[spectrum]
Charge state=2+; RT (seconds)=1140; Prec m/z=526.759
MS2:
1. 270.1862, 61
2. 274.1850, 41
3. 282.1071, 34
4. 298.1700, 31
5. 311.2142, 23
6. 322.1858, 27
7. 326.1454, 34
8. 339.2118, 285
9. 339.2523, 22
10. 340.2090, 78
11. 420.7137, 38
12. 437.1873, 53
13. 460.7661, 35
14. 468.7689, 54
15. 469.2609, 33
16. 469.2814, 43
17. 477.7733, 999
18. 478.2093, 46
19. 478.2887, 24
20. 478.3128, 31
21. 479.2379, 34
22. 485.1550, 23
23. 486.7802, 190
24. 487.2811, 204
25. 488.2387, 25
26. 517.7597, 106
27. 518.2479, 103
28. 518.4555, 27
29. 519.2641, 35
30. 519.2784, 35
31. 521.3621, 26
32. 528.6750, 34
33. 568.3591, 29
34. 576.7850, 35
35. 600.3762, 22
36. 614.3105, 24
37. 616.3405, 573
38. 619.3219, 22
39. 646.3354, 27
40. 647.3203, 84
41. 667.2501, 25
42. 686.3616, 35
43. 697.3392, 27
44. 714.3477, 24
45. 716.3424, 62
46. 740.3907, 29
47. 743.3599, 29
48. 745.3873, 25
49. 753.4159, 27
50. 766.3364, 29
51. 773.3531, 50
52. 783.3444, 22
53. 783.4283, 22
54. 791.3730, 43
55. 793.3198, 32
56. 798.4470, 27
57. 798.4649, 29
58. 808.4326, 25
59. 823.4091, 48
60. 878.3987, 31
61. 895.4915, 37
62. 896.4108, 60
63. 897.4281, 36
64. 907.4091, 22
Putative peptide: S(+79.97)LRLPSGSR
How sure: likely
Observed mass: 1051.503 Da
Fragment ions:
m/z 477.7733: precursor-H3PO4^2
m/z 616.3405: y6
m/z 339.2118: b3-H3PO4
m/z 517.7597: precursor-H2O^2
m/z 518.2479: precursor-NH3^2
m/z 647.3203: b5
m/z 716.3424: b6-H2O
m/z 437.1873: b3
m/z 773.3531: b7-H2O
m/z 791.3730: b7
m/z 878.3987: b8
m/z 619.3219: a5

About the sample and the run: Sample source (organism): Homo sapiens. Digest: trypsin. MS/MS acquired on autoflex.